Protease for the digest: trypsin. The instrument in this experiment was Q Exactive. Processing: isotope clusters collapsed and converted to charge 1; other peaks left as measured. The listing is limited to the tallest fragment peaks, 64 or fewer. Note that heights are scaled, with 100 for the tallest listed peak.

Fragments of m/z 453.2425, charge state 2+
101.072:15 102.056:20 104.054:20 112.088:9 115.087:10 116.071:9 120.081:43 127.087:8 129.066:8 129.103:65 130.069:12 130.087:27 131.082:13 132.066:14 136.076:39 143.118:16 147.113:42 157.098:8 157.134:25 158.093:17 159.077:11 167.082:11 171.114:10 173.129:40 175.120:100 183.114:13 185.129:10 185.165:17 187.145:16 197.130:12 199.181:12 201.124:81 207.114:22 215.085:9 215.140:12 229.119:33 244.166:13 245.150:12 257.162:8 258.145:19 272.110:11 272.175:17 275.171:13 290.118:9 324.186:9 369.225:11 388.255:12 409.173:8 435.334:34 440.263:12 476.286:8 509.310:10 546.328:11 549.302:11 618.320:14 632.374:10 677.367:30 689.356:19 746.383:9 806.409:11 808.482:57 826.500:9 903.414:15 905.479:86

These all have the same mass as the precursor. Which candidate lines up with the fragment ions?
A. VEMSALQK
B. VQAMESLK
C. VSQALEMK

Answer: A
Tally of matched b and y ions: 7 for A, 2 for B and 2 for C.

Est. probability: 0.99
Fragment annotation: 101.072 = Imm-Q; 102.056 = Imm-E; 104.054 = Imm-M; 129.103 = y1-H2O; 130.087 = y1-NH3; 147.113 = y1; 201.124 = a2; 229.119 = b2; 257.162 = y2-H2O; 258.145 = y2-NH3; 272.110 = int. MSA-H2O; 275.171 = y2; 290.118 = int. MSA; 388.255 = y3; 546.328 = y5; 677.367 = y6; 806.409 = y7; 905.479 = parent